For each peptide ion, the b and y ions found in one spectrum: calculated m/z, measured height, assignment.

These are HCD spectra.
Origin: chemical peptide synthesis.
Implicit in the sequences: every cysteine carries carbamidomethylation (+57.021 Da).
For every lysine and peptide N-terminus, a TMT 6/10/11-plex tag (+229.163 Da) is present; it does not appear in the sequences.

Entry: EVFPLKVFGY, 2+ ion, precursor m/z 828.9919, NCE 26
359.213 430 b1
458.281 539 b2
526.821 40 y7++
586.876 470 b6++
600.355 30 y8++
605.350 739 b3
636.410 829 b7++
709.944 999 b8++
738.455 490 b9++
815.486 110 b5
842.497 130 y5
955.581 30 y6
1052.634 739 y7
1199.703 390 y8
1298.771 260 y9

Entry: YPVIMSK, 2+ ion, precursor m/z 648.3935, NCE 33
376.276 90 y1
393.234 999 b1
452.280 60 y6++
463.308 150 y2
490.286 30 b2
589.355 100 b3
594.348 220 y3
702.439 80 b4
707.432 150 y4
806.501 40 y5
833.479 40 b5
903.553 809 y6
920.511 20 b6

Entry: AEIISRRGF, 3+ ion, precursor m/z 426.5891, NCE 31
166.086 20 y1
223.108 10 y2
301.207 100 b1
311.675 10 y5++
368.217 20 y6++
379.209 50 y3
424.759 360 y7++
430.250 999 b2
450.279 30 b6++
489.280 80 y8++
528.330 10 b7++
543.334 599 b3
556.841 10 b8++
622.342 20 y5
656.418 30 b4

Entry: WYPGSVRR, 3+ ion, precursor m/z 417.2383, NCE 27
166.114 20 y2++
175.119 879 y1
215.648 130 y3++
259.164 100 y4++
331.220 80 y2
336.201 689 y6++
416.250 470 b1
430.288 80 y3
517.320 100 y4
538.298 649 b7++
574.342 160 y5
579.313 999 b2
671.395 160 y6
733.387 90 b4
820.419 40 b5
919.488 40 b6

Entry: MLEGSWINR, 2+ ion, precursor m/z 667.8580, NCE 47
175.119 999 y1
289.162 170 y2
338.182 20 y5++
361.211 739 b1
402.246 70 y3
474.295 340 b2
588.325 70 y4
603.337 300 b3
660.359 440 b4
675.357 40 y5
732.379 210 y6
747.391 559 b5
861.421 60 y7
933.470 40 b6
974.505 70 y8
1160.597 40 b8